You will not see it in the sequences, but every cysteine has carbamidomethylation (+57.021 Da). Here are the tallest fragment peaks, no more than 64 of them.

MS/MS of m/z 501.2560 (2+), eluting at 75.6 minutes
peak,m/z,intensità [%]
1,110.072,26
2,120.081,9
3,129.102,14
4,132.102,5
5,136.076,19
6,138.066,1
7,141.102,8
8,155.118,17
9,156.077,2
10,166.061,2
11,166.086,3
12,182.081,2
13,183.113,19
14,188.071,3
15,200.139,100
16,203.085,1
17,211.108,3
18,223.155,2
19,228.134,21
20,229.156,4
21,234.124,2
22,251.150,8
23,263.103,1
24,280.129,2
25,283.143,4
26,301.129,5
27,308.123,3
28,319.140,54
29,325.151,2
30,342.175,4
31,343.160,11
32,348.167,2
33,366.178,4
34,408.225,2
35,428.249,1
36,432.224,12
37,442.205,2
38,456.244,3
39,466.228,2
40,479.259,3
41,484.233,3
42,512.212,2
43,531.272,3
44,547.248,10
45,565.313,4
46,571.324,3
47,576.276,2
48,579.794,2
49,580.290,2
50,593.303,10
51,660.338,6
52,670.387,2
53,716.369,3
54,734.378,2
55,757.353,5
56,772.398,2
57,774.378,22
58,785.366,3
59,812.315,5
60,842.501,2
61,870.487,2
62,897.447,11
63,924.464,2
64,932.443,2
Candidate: NINIDIHY, probability 0.99
Molecular formula: C45H68N12O14; Monoisotopic mass: 1000.4978 Da; Mass error: -0.3 ppm; Bonds covered: 6 of 7; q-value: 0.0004; From protein: Cytoplasmic dynein 1 heavy chain 1 (DYNC1H1, Q14204); Location: 102-109; Protein's organism: Homo sapiens
What each peak is: immonium H = 110.072, immonium Y = 136.076, y_1 = 182.081, a_2 = 200.139, b_2-NH3 = 211.108, internal IH-CO = 223.155, b_2 = 228.134, internal IH = 251.150, y_2-H2O = 301.129, y_2 = 319.140, b_3-NH3 = 325.151, b_3 = 342.175, internal NID = 343.160, internal DIH = 366.178, y_3 = 432.224, internal INID = 456.244, internal IDIH = 479.259, y_4 = 547.248, y_5 = 660.338, y_6-NH3 = 757.353, y_6 = 774.378

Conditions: Origin (species): Homo sapiens. Protease used: chymotrypsin. The spectra come from Q Exactive Plus, and fragmentation was by HCD.